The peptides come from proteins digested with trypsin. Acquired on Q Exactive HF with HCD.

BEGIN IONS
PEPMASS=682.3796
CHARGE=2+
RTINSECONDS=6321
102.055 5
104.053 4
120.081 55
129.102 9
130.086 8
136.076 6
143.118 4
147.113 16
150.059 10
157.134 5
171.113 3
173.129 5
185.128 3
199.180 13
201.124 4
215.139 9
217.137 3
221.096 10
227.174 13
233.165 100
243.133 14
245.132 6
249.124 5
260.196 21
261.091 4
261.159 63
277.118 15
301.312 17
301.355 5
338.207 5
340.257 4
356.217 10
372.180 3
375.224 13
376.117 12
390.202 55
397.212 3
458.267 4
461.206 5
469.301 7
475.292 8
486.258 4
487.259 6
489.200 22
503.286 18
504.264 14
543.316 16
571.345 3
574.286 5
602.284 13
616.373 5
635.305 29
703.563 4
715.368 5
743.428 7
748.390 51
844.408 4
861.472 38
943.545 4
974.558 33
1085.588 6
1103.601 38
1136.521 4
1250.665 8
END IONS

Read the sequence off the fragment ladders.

A neutral mass of 1362.745 Da follows from the precursor at m/z 682.3796 with charge 2+.

y-ion ladder, read starting at the C-terminus, from H2O plus a proton (19.018):
y1 147.113: +128.095 = K
y2 260.196: +113.083 = L/I
y3 375.224: +115.028 = D
y4 504.264: +129.040 = E
y5 635.305: +131.041 = M
y6 748.390: +113.085 = L/I
y7 861.472: +113.082 = L/I
y8 974.558: +113.086 = L/I
y9 1103.601: +129.043 = E
y10 1250.665: +147.064 = F
Last y ion to MH+: 113.09 = L/I

b series, read from the N-terminus, starting from a proton (1.007):
b2 261.159: +260.152 = a gap that could be F + L/I
b3 390.202: +129.043 = E
b4 503.286: +113.084 = L/I
b5 616.373: +113.087 = L/I

The peptide comes out as LFELILMEDIK, calculated mass 1362.747 Da. Note that the steps do not separate L from I.

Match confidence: secure
Assignments: a2 233.165 | b2 261.159 | b3 390.202 | Imm-F 120.081 | y6 748.390 | y9 1103.601 | y7 861.472 | y8 974.558 | y5 635.305 | internal LMED 489.200 | y2 260.196 | b4 503.286 | y1 147.113 | internal FE 277.118 | y4 504.264 | internal EL 243.133 | y3 375.224 | internal LI 227.174 | internal LI-CO 199.180 | internal MED 376.117 | internal ELI 356.217 | y1-H2O 129.102 | internal EL-CO 215.139 | y1-NH3 130.086 | a4 475.292 | y10 1250.665 | internal ELIL 469.301 | internal ILME 487.259 | internal LM 245.132 | y9-H2O 1085.588 | internal FE-CO 249.124 | internal ELI-H2O 338.207 | b5 616.373 | Imm-E 102.055 | internal LIL 340.257 | Imm-M 104.053 | internal ME 261.091 | y4-H2O 486.258 | internal LM-CO 217.137